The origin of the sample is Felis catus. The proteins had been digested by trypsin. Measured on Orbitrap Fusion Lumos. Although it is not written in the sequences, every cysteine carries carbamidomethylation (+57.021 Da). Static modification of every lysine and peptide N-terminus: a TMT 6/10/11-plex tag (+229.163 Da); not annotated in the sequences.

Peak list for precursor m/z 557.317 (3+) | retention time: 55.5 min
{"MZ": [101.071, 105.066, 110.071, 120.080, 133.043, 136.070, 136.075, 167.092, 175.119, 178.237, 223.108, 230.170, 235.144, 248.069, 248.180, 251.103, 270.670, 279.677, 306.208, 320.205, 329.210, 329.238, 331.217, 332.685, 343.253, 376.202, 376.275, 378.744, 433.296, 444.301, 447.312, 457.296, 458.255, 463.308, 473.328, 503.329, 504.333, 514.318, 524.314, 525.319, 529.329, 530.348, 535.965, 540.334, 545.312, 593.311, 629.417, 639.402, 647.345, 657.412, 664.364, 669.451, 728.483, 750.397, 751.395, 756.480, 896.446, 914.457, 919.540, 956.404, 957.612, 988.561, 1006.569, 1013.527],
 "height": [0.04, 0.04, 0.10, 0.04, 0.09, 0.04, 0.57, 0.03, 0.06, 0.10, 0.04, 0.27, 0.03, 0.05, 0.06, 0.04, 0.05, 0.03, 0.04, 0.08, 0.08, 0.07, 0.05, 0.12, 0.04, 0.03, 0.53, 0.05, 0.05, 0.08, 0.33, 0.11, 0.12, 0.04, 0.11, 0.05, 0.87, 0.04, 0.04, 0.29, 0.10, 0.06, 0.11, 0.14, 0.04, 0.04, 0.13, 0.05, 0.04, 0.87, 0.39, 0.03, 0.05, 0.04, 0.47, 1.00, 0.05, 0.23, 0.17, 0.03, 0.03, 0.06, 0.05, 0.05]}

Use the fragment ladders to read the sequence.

Neutral precursor mass: 1668.929 Da, from m/z 557.317 at charge 3+.

The y series is read from the C-terminus and starts from water plus a proton (19.018):
y1 376.275: +357.257 = K(+229.16)
y2 447.312: +71.037 = A
y3 504.333: +57.021 = G
y4 664.364: +160.031 = C(+57.02)
y5 751.395: +87.031 = S
y6 914.457: +163.062 = Y
y7 1013.527: +99.070 = V
Last y -> MH+ (whole peptide): 656.41 = an unassigned stretch

b ladder from the N-terminus, baseline proton = 1.007:
b1 329.238: +328.231 = V with the terminal +229.16
b2 457.296: +128.058 = Q
b4 657.412: +200.116 = a gap that could be L/I + S, or T + V
b5 756.480: +99.068 = V
b6 919.540: +163.060 = Y
b7 1006.569: +87.029 = S

These steps get as far as VQ<gap 200.116>VYSCGAK, leaving the gaps open.

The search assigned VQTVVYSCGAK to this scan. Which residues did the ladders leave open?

Gap 200.116 -> TV (200.116)
The peptide's calculated mass is 1668.927 Da.

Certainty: confident, 99%
Explained peaks:
- 756.480: b5
- 504.333: y3
- 657.412: b4
- 136.075: imm. Y
- 376.275: y1
- 751.395: y5
- 664.364: y4
- 447.312: y2
- 230.170: tag ion
- 914.457: y6
- 919.540: b6
- 540.334: b3-H2O
- 629.417: a4
- 332.685: y4^2
- 457.296: b2
- 133.043: imm. C(cam)
- 329.238: b1
- 988.561: b7-H2O
- 530.348: a3
- 248.069: internal SC
- 639.402: b4-H2O
- 728.483: a5
- 1013.527: y7
- 896.446: y6-H2O
- 1006.569: b7
- 223.108: internal YS-CO
- 101.071: imm. Q
- 251.103: internal YS
- 376.202: y5^2